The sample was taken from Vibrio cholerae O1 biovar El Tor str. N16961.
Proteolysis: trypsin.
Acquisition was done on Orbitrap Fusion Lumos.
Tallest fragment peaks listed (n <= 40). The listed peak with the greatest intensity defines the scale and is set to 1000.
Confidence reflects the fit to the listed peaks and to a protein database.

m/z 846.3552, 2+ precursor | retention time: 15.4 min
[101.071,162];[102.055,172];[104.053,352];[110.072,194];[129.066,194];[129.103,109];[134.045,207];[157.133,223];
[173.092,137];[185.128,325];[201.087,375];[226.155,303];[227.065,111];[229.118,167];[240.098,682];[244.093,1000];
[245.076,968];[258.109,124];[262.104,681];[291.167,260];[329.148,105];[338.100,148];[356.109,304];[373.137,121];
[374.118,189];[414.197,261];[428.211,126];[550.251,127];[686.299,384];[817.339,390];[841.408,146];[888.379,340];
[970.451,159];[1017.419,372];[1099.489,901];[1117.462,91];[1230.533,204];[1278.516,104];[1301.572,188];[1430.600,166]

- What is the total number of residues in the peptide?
  Residue count: 15.

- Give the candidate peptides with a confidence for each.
  1) IANDPKSDEEMAEQD - 99%

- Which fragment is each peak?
  101.071  immonium Q
102.055  immonium E
104.053  immonium M
134.045  y1
157.133  a2
173.092  internal AE-CO
185.128  b2
201.087  internal AE
226.155  internal PK
240.098  internal EQ-H2O
244.093  y2-H2O
245.076  y2-NH3
258.109  internal EQ
262.104  y2
329.148  internal AEQ
373.137  y3-H2O
374.118  y3-NH3
414.197  b4
428.211  internal DPKS
550.251  b10²⁺
686.299  internal PKSDEE
841.408  b8
970.451  b9
1099.489  b10
1230.533  b11
1278.516  y11
1301.572  b12
1430.600  b13

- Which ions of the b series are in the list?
  b2, b4, b8, b9, b10, b11, b12 and b13.